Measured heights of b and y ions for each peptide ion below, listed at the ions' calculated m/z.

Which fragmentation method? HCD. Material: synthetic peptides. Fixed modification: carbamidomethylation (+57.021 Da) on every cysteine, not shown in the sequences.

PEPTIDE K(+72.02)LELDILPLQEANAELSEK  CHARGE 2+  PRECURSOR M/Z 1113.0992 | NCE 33
mz:147.113 int:0.074 y1
mz:314.207 int:0.341 b2
mz:363.187 int:0.042 y3
mz:443.250 int:0.431 b3
mz:476.271 int:0.036 y4
mz:556.334 int:0.094 b4
mz:605.314 int:0.060 y5
mz:671.361 int:0.257 b5
mz:676.351 int:0.064 y6
mz:784.445 int:0.151 b6
mz:790.394 int:0.126 y7
mz:861.431 int:0.080 y8
mz:897.529 int:0.039 b7
mz:990.474 int:0.058 y9
mz:1118.532 int:0.075 y10
mz:1231.616 int:0.045 y11
mz:1328.669 int:1.000 y12
mz:1441.753 int:0.221 y13
mz:1554.837 int:0.066 y14
mz:1669.864 int:0.060 y15

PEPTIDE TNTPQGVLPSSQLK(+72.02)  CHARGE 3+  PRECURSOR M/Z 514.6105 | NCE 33
mz:110.071 int:0.492 y1 2+
mz:216.098 int:0.362 b2
mz:317.146 int:0.196 b3
mz:422.742 int:0.061 y7 2+
mz:731.393 int:1.000 y6
mz:844.477 int:0.313 y7

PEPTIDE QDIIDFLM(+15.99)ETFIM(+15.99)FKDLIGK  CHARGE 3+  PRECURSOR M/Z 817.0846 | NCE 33
mz:147.113 int:1.000 y1
mz:204.134 int:0.101 y2
mz:244.093 int:0.305 b2
mz:317.218 int:0.872 y3
mz:357.177 int:0.548 b3
mz:470.261 int:0.234 b4
mz:845.440 int:0.127 b7

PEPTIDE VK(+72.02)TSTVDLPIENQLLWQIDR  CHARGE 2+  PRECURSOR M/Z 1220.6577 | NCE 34
mz:175.119 int:0.307 y1
mz:290.146 int:0.063 y2
mz:300.192 int:0.386 b2
mz:401.239 int:0.241 b3
mz:403.230 int:0.079 y3
mz:488.271 int:0.025 b4
mz:531.289 int:0.138 y4
mz:717.368 int:0.256 y5
mz:830.452 int:0.133 y6
mz:943.536 int:0.083 y7
mz:1071.595 int:0.055 y8
mz:1185.637 int:0.190 y9
mz:1314.680 int:0.134 y10
mz:1427.764 int:0.052 y11
mz:1524.817 int:1.000 y12
mz:1637.901 int:0.208 y13
mz:1752.928 int:0.259 y14
mz:1851.996 int:0.083 y15
mz:1953.044 int:0.025 y16

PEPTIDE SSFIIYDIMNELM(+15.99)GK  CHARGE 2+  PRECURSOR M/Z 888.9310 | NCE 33
mz:147.113 int:0.296 y1
mz:204.134 int:0.228 y2
mz:322.140 int:1.000 b3
mz:351.170 int:0.391 y3
mz:435.224 int:0.585 b4
mz:464.254 int:0.199 y4
mz:707.339 int:0.273 y6
mz:838.380 int:0.215 y7
mz:951.464 int:0.150 y8
mz:1066.491 int:0.189 y9
mz:1229.554 int:0.512 y10
mz:1342.638 int:0.330 y11